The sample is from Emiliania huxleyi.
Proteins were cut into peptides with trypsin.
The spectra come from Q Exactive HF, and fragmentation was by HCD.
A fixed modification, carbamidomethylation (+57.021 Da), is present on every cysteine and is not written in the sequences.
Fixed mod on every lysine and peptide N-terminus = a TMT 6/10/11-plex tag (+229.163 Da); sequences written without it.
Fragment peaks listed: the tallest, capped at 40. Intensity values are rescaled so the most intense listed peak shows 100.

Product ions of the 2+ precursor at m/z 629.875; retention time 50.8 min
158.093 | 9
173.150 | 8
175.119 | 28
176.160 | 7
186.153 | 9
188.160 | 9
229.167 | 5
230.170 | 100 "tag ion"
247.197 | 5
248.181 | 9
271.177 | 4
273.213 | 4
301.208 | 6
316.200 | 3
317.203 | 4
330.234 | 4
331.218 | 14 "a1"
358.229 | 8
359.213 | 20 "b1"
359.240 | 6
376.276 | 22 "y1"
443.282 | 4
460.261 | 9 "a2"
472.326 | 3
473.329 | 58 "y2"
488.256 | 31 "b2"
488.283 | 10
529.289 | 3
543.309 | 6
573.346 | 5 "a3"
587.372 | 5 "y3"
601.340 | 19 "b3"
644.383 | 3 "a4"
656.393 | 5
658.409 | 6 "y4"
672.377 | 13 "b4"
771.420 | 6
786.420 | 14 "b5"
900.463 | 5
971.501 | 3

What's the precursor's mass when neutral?
A neutral mass of 1257.735 Da follows from (m/z − 1.00728) × 2.

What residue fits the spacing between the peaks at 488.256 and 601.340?
A residue mass of 113.084, that of leucine or isoleucine (L/I), matches the observed gap of 113.084.

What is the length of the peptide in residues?
It has 7 residues.

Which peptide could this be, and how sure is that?
EELANPK
Reliability: high
Alternatives: none

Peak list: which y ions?
y1, y2, y3 and y4.